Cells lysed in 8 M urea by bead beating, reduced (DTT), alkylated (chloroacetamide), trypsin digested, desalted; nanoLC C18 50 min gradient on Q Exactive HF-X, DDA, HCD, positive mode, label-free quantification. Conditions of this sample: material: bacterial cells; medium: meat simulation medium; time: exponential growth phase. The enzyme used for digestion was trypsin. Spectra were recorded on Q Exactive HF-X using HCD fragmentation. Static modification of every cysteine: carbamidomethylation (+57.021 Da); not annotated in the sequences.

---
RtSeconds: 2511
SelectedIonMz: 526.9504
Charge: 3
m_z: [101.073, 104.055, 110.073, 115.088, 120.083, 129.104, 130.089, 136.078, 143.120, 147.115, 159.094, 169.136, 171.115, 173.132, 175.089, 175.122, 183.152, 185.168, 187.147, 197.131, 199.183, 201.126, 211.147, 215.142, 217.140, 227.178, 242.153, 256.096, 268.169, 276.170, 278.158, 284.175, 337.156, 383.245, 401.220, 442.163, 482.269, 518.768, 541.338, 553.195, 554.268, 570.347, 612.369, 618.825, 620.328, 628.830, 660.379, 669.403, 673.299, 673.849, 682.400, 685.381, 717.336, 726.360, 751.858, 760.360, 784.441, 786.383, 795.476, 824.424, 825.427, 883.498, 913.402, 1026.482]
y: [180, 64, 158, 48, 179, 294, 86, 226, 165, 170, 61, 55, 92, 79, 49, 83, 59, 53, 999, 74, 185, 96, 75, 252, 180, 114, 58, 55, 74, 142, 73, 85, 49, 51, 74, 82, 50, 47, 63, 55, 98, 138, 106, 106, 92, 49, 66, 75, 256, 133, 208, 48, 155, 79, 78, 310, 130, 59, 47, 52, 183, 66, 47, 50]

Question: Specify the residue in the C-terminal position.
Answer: Lysine [K].

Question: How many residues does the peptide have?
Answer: Length: 14 residues.

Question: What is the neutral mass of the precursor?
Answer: Applying (m/z − 1.00728) × 3 yields 1577.829 Da.

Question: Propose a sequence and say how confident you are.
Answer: {"TIQPNDDIGLEVHK": "99%"}

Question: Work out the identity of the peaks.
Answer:
- 187.15: a2
- 129.10: y1-H2O
- 215.14: b2
- 682.40: y6
- 101.07: imm(Q)
- 147.12: y1
- 110.07: imm(H)
- 673.85: y12-H2O++
- 618.83: y11++
- 130.09: y1-NH3
- 284.18: y2
- 442.16: internal PNDD
- 197.13: b2-H2O
- 383.25: y3
- 795.48: y7

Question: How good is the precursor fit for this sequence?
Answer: The deviation from the calculated m/z of 526.9423 is +15.5 ppm.

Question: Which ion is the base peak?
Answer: The ion observed at m/z 187.147 is a2. It represents the first 2 residues (TI), charge 1+, minus CO.

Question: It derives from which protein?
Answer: Cupin type-2 domain-containing protein (BN424_mp0067, A0A1Z5AYQ9, Carnobacterium maltaromaticum), residues 43 to 56.